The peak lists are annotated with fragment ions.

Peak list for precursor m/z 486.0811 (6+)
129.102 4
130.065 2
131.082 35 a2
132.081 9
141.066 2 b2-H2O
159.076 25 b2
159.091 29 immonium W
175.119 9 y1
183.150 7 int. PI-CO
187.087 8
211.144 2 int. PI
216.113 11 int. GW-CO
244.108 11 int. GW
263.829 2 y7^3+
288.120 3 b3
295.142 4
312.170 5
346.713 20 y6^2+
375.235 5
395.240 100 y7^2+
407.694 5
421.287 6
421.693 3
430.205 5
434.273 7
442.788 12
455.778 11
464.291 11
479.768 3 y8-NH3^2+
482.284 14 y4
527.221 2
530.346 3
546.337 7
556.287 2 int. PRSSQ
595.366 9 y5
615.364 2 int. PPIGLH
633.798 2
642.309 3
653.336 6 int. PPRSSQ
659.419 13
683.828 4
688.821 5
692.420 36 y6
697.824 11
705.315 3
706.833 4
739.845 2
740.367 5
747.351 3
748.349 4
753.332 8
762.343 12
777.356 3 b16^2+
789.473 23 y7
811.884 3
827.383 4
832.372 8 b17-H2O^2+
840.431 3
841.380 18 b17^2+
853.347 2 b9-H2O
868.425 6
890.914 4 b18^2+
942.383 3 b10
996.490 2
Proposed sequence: SAESSSHQGASPPRSSQVVGWPPIGLHR (confidence 90%)
Bond coverage: 11 of 27
Observed mass: 2910.443 Da
Residues whose order the peaks leave open: S1-A2, S4-A10, S11-S16, V19-W21, G25-H27

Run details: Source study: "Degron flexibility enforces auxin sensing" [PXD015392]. Species sampled: Arabidopsis thaliana. The peptides come from proteins digested with trypsin. The experiment used Q Exactive Plus as its mass spectrometer.